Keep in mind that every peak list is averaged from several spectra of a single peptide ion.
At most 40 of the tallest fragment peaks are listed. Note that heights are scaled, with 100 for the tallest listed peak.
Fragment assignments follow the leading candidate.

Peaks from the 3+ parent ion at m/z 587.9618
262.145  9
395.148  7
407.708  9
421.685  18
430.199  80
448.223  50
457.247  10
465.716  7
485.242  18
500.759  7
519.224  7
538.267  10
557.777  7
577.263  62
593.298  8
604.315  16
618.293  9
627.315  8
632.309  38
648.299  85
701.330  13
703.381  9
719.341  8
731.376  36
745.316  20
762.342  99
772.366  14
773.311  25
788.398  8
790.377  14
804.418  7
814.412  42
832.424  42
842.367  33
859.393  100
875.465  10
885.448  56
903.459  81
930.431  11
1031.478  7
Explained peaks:
- y2, 262.15
- y3, 448.22
- y4, 577.26
- y5, 648.30
- y6, 762.34
- y7, 859.39
- y7++, 430.20
- y8, 930.43
- y8++, 465.72
- y9, 1031.48
- b4, 485.24
- b5, 632.31
- b6, 731.38
- b7, 832.42
- b8, 903.46
- b9++, 500.76
- b10++, 557.78
- b11++, 593.30
- y6-NH3, 745.32
- y7-NH3, 842.37
- y7-NH3++, 421.69
- b7-H2O, 814.41
- b7-H2O++, 407.71
- b8-H2O, 885.45
- a4, 457.25
- a5, 604.32
- a6, 703.38
- a7, 804.42
- a8, 875.47
- int(YAHF), 519.22
Interpretation: LYAHFVTAPNAEWSR
Assignment confidence: 0.99
Next best: none found
Backbone bonds with an ion: 10 of 14
Stretches of unproven order: L1-H4, S14-R15

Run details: The sample comes from Zea mays. Fragmentation type: CID.